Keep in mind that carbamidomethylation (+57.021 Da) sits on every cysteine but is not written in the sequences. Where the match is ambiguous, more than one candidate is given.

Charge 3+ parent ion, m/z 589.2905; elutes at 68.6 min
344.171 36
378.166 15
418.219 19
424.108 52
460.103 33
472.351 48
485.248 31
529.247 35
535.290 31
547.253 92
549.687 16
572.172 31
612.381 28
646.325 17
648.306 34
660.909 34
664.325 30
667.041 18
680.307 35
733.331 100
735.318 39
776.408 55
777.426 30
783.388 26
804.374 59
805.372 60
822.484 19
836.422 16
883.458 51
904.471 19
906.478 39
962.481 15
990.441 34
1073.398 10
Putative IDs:
  KYEELLWAWEGWR | 90%
Elemental formula: C86H116N20O21
Monoisotopic mass: 1764.8624 Da
Intensity explained: 44%
Bond coverage: 5 of 12
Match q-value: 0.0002
Neutral mass: 1764.850 Da
Stretches of unproven order: K1-L6, G11-R13
Explained peaks:
y2-NH3	344.171
y3	418.219
y4-H2O	529.247
y4	547.253
y10-H2O^2	664.325
y5	733.331
b6	776.408
y6	804.374
y6+i	805.372
b7	962.481
y7	990.441

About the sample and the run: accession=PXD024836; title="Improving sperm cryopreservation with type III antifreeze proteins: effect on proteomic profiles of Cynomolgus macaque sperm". The protein sample was treated with trypsin for digestion. Spectra were acquired on timsTOF Pro.